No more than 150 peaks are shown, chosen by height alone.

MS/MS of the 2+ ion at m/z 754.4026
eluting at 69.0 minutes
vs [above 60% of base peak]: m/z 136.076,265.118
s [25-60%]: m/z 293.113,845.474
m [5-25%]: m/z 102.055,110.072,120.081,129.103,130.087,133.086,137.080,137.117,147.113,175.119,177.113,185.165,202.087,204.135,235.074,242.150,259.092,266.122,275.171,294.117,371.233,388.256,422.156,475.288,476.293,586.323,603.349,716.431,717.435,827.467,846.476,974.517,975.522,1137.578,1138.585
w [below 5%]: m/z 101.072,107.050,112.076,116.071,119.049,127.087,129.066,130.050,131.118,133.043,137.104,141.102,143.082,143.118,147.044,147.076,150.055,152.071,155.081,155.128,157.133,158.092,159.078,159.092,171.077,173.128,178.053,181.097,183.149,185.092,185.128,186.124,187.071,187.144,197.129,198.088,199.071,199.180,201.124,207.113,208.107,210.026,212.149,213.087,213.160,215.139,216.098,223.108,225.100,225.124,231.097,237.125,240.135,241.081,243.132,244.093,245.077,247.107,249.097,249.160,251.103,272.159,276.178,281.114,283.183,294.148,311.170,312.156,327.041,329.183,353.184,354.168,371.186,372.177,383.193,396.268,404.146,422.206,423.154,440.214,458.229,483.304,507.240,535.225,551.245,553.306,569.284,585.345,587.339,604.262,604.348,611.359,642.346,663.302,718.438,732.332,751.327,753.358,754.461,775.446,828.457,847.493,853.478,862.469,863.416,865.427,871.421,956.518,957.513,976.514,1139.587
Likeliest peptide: Q(deam)IKYEELQSLAGK (confidence 98%)
Modified residues: deamidation on Q1 | Elemental formula: C67H110N16O23 | Monoisotopic mass: 1506.7930 Da | Precursor mass error: -1.5 ppm | Matched intensity: 69% | Protein's organism: Homo sapiens | Measured neutral mass: 1506.791 Da
Annotation: 147.113 y1, 204.135 y2, 275.171 y3, 388.256 y4, 475.288 y5, 603.349 y6, 716.431 y7, 845.474 y8, 974.517 y9, 1137.578 y10, 243.132 b2, 371.233 b3, 129.103 y1-H2O, 130.087 y1-NH3, 186.124 y2-H2O, 586.323 y6-NH3, 827.467 y8-H2O, 225.124 b2-H2O, 102.055 a1, 215.139 a2, 129.066 internal-AG, 157.133 internal-LA-CO, 173.128 internal-SL-CO, 185.128 internal-LA, 198.088 internal-QS-H2O, 201.124 internal-SL, 216.098 internal-QS, 231.097 internal-EE-CO, 241.081 internal-EE-H2O, 242.150 internal-LQ, 259.092 internal-EE, 265.118 internal-YE-CO, 272.159 internal-SLA, 293.113 internal-YE, 311.170 internal-LQS-H2O, 329.183 internal-LQS, 354.168 internal-EEL-H2O, 372.177 internal-EEL, 404.146 internal-YEE-H2O, 422.156 internal-YEE, 101.072 imm Q, 136.076 imm Y, 137.080 imm Y isotope, 266.122 internal-YE-CO isotope, 276.178 y3 isotope, 294.117 internal-YE isotope, 476.293 y5 isotope, 604.348 y6 isotope, 717.435 y7 isotope, 718.438 y7 2nd isotope, 846.476 y8 isotope, 975.522 y9 isotope, 1138.585 y10 isotope, 1139.587 y10 2nd isotope

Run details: The biological material was derived from Homo sapiens. Recorded for this sample: material: breast tumour tissue (FFPE) spiked with super-SILAC mix. Fragmentation technique: HCD.